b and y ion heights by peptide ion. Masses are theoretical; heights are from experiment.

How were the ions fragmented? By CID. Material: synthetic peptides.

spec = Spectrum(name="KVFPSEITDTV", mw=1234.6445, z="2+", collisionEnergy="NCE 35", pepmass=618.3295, mz=[559.790, 861.420, 801.451, 375.239, 1017.525, 688.366, 435.209, 548.293, 902.498, 1118.573, 1008.488, 219.134, 509.266, 334.161, 228.171, 677.335, 764.367, 472.292, 451.753, 401.229, 1107.557, 280.166], y=[100, 70, 48, 48, 18, 17, 16, 15, 15, 12, 9, 9, 4, 3, 3, 3, 2, 2, 1, 1, 1, 1], ion=["b10^2", "y8", "b7", "b3", "b9", "b6", "y4", "y5", "b8", "b10", "y9", "y2", "b9^2", "y3", "b2", "y6", "y7", "b4", "b8^2", "b7^2", "y10", "b5^2"])

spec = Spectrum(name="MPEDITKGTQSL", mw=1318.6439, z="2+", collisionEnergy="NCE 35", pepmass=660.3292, mz=[594.782, 594.809, 734.404, 586.254, 962.515, 1091.558, 633.357, 847.488, 815.397, 473.170, 1101.525, 551.266, 358.143, 973.466, 1188.557, 1188.611, 687.302, 219.134, 487.237, 505.262, 229.101, 347.193, 546.283, 872.418, 448.240, 424.248, 317.182, 408.202, 367.706], y=[100, 100, 41, 27, 18, 18, 17, 15, 14, 13, 12, 10, 10, 9, 8, 8, 7, 7, 6, 5, 4, 3, 2, 2, 1, 1, 1, 1, 1], ion=["b11^2", "y11^2", "y7", "b5", "y9", "y10", "y6", "y8", "b7", "b4", "b10", "b10^2", "b3", "b9", "b11", "y11", "b6", "y2", "b9^2", "y5", "b2", "y3", "y10^2", "b8", "y4", "y8^2", "y6^2", "b7^2", "y7^2"])

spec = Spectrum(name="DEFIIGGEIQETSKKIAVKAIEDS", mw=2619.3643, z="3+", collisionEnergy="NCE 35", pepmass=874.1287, mz=[1002.036, 1115.120, 973.526, 392.145, 505.229, 974.483, 945.525, 832.441, 695.401, 761.404, 662.336, 823.952, 618.313, 1201.715, 894.973, 838.430, 861.399, 1200.655, 1044.073, 675.335, 930.491, 774.383, 1073.620, 1079.591, 945.015, 732.356, 880.494, 759.922, 601.361, 980.025, 1102.542, 537.314, 245.077, 534.241, 1389.795, 1288.747, 1231.584, 381.206, 1332.632, 350.119, 1419.664, 463.203, 473.266, 1547.759, 1518.837], y=[100, 21, 19, 19, 12, 11, 6, 6, 5, 4, 4, 4, 4, 3, 3, 3, 3, 3, 3, 2, 2, 2, 2, 2, 2, 2, 1, 1, 1, 1, 1, 1, 1, 1, 1, 1, 1, 1, 1, 1, 1, 1, 1, 1, 1], ion=["y19^2", "y21^2", "y18^2", "b3", "b4", "b9", "y9", "y8", "y13^2", "y7", "y6", "y15^2", "b5", "y11", "b16^2", "b15^2", "b8", "b22^2", "b19^2", "b6", "b17^2", "b14^2", "y10", "b20^2", "y17^2", "b7", "y16^2", "y14^2", "y11^2", "b18^2", "b10", "y10^2", "b2", "y5", "y13", "y12", "b11", "y7^2", "b12", "y3", "b13", "y4", "y9^2", "b14", "y14"])

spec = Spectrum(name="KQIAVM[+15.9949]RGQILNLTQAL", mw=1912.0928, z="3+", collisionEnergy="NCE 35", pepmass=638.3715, mz=[855.988, 891.506, 791.958, 741.435, 772.435, 772.456, 684.893, 900.508, 203.139, 571.329, 514.787, 613.864, 659.372, 627.871, 843.487, 331.198, 432.245, 1028.567, 885.540, 1013.599, 441.282, 687.382, 687.386, 257.161, 1070.620, 344.197, 221.145, 540.350, 370.245, 270.679, 422.247, 1226.722], y=[100, 100, 29, 26, 16, 16, 12, 11, 11, 11, 10, 8, 8, 7, 7, 6, 4, 4, 4, 3, 3, 2, 2, 1, 1, 1, 1, 1, 1, 1, 1, 1], ion=["b15^2", "b16^2", "b14^2", "b13^2", "y14^2", "y7", "b12^2", "b8", "y2", "b10^2", "b9^2", "y11^2", "y6", "b11^2", "b7", "y3", "y4", "b9", "y8", "y9", "b4", "y12^2", "b6", "b2", "y10", "b6^2", "b4^2", "b5", "b3", "b5^2", "b7^2", "y11"])

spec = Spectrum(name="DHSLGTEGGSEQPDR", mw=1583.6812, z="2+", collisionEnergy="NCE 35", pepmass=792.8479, mz=[1132.487, 1332.603, 845.375, 1245.571, 735.334, 1198.497, 253.093, 974.417, 387.199, 740.321, 1075.465, 1070.438, 515.257, 340.125, 1410.577, 453.209, 731.332, 611.278, 510.231, 644.300, 854.364, 666.805, 941.396, 788.353, 423.191, 1295.550, 370.664, 290.146, 797.342, 623.289, 399.175, 538.236, 471.202, 535.723], y=[100, 79, 71, 61, 59, 43, 35, 34, 34, 33, 29, 22, 22, 16, 14, 12, 11, 11, 11, 7, 7, 5, 4, 3, 2, 2, 1, 1, 1, 1, 1, 1, 1, 1], ion=["y11", "y13", "y8", "y12", "y14^2", "b12", "b2", "y9", "y3", "b7", "y10", "b11", "y4", "b3", "b14", "b4", "y6", "b6", "b5", "y5", "b9", "y13^2", "b10", "y7", "y8^2", "b13", "b7^2", "y2", "b8", "y12^2", "b8^2", "y10^2", "b10^2", "b11^2"])

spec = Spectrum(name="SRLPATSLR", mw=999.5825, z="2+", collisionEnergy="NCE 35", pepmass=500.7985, mz=[644.373, 757.457, 826.478, 244.140, 713.394, 175.119, 476.283, 457.283, 626.362, 357.201, 357.224, 547.320, 322.690, 525.314, 375.235, 379.232, 454.277, 313.685, 413.743, 288.203, 274.164, 263.161, 913.558], y=[100, 60, 36, 25, 21, 21, 17, 16, 15, 14, 14, 12, 11, 9, 6, 5, 4, 4, 3, 3, 1, 1, 1], ion=["y6", "y7", "b8", "b2", "b7", "y1", "y4", "y8^2", "b6", "b7^2", "b3", "y5", "y6^2", "b5", "y3", "y7^2", "b4", "b6^2", "b8^2", "y2", "y5^2", "b5^2", "y8"])

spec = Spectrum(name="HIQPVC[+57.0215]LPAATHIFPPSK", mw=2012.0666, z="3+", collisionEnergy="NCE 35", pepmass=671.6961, mz=[817.940, 663.343, 428.250, 881.969, 719.879, 719.885, 575.319, 575.330, 583.322, 1165.636, 848.445, 251.150, 825.462, 379.209, 594.813, 735.361, 933.988, 639.864, 926.509, 769.413, 1188.619, 938.511, 688.403, 413.235, 544.289, 1068.584, 476.262, 841.945, 508.771, 288.163, 288.169, 997.547, 890.472, 1087.572, 331.198, 368.184, 234.145, 499.277, 424.726, 1438.751, 1438.762, 463.758, 945.497, 238.634, 1016.535, 473.252, 1278.720, 1634.872, 1325.678, 214.629], y=[100, 99, 73, 67, 56, 56, 56, 56, 55, 49, 39, 33, 28, 24, 24, 19, 18, 17, 16, 15, 13, 13, 13, 11, 10, 10, 10, 9, 9, 8, 8, 7, 7, 7, 7, 6, 6, 6, 5, 4, 4, 4, 3, 3, 3, 3, 2, 1, 1, 1], ion=["y15^2", "b12^2", "y4", "y16^2", "y13^2", "b13^2", "y5", "b5", "y11^2", "y11", "b7", "b2", "y7", "b3", "b11^2", "b6", "b17^2", "y12^2", "y8", "y14^2", "b11", "y17^2", "y6", "y7^2", "b10^2", "y10", "b4", "b15^2", "b9^2", "y5^2", "b5^2", "y9", "b16^2", "b10", "y3", "b6^2", "y2", "y9^2", "b7^2", "y13", "b13", "y8^2", "b8", "b4^2", "b9", "b8^2", "y12", "y15", "b12", "y4^2"])

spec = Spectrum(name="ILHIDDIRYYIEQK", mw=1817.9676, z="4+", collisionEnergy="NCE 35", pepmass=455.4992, mz=[556.809, 651.846, 728.378, 708.388, 671.836, 404.214, 364.234, 614.322, 275.171, 772.909, 517.298, 707.372, 485.921, 259.153, 239.163, 371.541, 488.782, 227.175, 147.113, 592.345, 477.318, 326.191, 340.684, 380.545, 410.732, 1139.621, 680.361, 843.425, 202.611, 1302.684, 820.456, 422.216, 138.089, 853.449, 976.557, 999.526, 1112.610], y=[100, 70, 58, 43, 40, 23, 21, 20, 19, 13, 12, 11, 11, 6, 5, 3, 3, 3, 3, 2, 2, 2, 1, 1, 1, 1, 1, 1, 1, 1, 1, 1, 1, 1, 1, 1, 1], ion=["y8^2", "b10^2", "y11^2", "b11^2", "y10^2", "y3", "b3", "y9^2", "y2", "b12^2", "y4", "b6", "y11^3", "y4^2", "b4^2", "y8^3", "b8^2", "b2", "y1", "b5", "b4", "b8^3", "y5^2", "b9^3", "b7^2", "b9", "y5", "y6", "y3^2", "b10", "b7", "y6^2", "y2^2", "y13^2", "b8", "y7", "y8"])

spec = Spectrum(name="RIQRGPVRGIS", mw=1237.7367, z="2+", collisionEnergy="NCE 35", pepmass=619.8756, mz=[611.374, 567.354, 482.302, 554.352, 685.399, 541.825, 510.812, 1082.643, 398.251, 432.257, 628.378, 807.495, 841.500, 531.325, 270.192, 485.283, 969.559, 421.254, 404.251, 1133.701, 708.426, 314.692], y=[100, 62, 22, 14, 14, 11, 7, 4, 3, 3, 2, 2, 2, 1, 1, 1, 1, 1, 1, 1, 1, 1], ion=["b5", "b10^2", "b8^2", "b4", "y7", "y10^2", "b9^2", "y10", "b3", "y4", "y6", "b7", "y8", "y5", "b2", "y9^2", "y9", "y8^2", "b7^2", "b10", "b6", "y6^2"])

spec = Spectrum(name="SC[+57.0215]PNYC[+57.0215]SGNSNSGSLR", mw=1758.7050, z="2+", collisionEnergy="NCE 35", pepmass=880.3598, mz=[756.828, 1138.491, 978.460, 1512.650, 836.844, 622.229, 891.428, 720.363, 1301.554, 834.406, 782.260, 519.289, 633.331, 375.235, 432.257, 459.166, 1040.356, 869.292, 1241.431, 569.749, 1585.601, 1415.597, 651.281, 248.070, 708.302, 288.203, 1127.388, 1328.463, 1385.484, 345.123, 926.313, 446.218], y=[100, 11, 9, 5, 4, 4, 4, 4, 4, 2, 2, 2, 2, 2, 1, 1, 1, 1, 1, 1, 1, 1, 1, 1, 1, 1, 1, 1, 1, 1, 1, 1], ion=["y14^2", "y11", "y10", "y14", "y15^2", "b5", "y9", "y7", "y12", "y8", "b6", "y5", "y6", "y3", "y4", "b4", "b9", "b7", "b11", "y11^2", "b15", "y13", "y12^2", "b2", "y13^2", "y2", "b10", "b12", "b13", "b3", "b8", "y9^2"])